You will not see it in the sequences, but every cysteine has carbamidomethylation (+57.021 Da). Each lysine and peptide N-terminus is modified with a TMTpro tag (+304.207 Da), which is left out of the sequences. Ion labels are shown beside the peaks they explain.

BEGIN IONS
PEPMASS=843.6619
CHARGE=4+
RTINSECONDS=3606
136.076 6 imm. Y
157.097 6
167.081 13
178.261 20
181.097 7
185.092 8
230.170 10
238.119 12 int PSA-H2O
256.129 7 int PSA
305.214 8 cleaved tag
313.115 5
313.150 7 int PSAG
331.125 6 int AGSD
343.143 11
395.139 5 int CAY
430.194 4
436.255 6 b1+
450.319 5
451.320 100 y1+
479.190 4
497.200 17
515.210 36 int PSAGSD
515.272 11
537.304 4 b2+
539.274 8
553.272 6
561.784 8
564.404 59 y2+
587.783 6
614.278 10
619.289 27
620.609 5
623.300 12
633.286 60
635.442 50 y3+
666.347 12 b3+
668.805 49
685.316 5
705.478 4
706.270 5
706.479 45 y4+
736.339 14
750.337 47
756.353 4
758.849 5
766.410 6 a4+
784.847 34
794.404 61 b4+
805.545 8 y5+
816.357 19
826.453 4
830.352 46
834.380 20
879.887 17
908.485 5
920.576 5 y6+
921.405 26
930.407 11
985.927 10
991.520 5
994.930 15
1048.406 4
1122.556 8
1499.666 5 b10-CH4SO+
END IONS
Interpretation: MTEQPM[Oxidation]MCAYCVTEPSAGSDVAAIK
Est. probability: 55%
Not ruled out: MTEQPMM[Oxidation]CAYCVTEPSAGSDVAAIK, probability 35%
Source protein: Medium-chain specific acyl-CoA dehydrogenase, mitochondrial (Acadm, P45952)
Observed mass: 3370.618 Da

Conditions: Sampled organism(s): Mus musculus. The peptides result from digestion with trypsin. Precursors were fragmented using HCD; instrument: Orbitrap Fusion Lumos.